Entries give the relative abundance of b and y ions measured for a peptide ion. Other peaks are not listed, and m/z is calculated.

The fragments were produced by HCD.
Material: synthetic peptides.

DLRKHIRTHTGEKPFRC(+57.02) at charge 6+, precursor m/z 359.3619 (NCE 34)
179.05	12	y1
193.11	1	b3^2
229.12	1	b2
257.16	1	b4^2
290.14	31	y4^2
332.16	1	y8^3
335.15	24	y2
354.19	10	y5^2
385.22	5	b3
386.56	6	b9^3
420.24	7	b10^3
439.25	4	b11^3
447.22	19	y7^2
482.22	48	y3
497.74	7	y8^2
501.26	3	y12^3
513.31	4	b4
546.95	2	y13^3
579.27	100	y4
658.37	2	b16^3
658.37	2	b11^2
707.37	6	y5
836.41	1	y6
893.43	1	y7

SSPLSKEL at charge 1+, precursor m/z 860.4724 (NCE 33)
175.07	3	b2
261.14	4	y2
272.12	25	b3
385.21	36	b4
389.24	58	y3
472.24	18	b5
476.27	63	y4
589.36	4	y5
600.34	7	b6
686.41	100	y6
729.38	70	b7

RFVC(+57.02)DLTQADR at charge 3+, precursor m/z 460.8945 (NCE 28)
175.12	17	y1
245.12	2	y4^2
282.14	2	b4^2
290.15	3	y2
295.65	7	y5^2
304.18	6	b2
339.66	3	b5^2
361.18	34	y3
403.25	23	b3
446.72	16	b7^2
489.24	52	y4
546.27	1	b9^2
563.28	10	b4
590.29	60	y5
678.30	100	b5
703.37	5	y6
791.39	20	b6
818.40	2	y7
892.43	4	b7

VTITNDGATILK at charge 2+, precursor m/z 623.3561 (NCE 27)
147.11	6	y1
201.12	37	b2
260.20	9	y2
314.21	2	b3
373.28	3	y3
415.26	7	b4
466.76	6	y9^2
474.33	6	y4
523.30	22	y10^2
529.30	1	b5
545.37	2	y5
573.82	8	y11^2
602.39	17	y6
644.33	1	b6
701.35	1	b7
717.41	16	y7
772.38	1	b8
831.46	44	y8
873.43	1	b9
932.50	100	y9
986.52	1	b10
1045.59	52	y10
1099.60	1	b11
1146.64	11	y11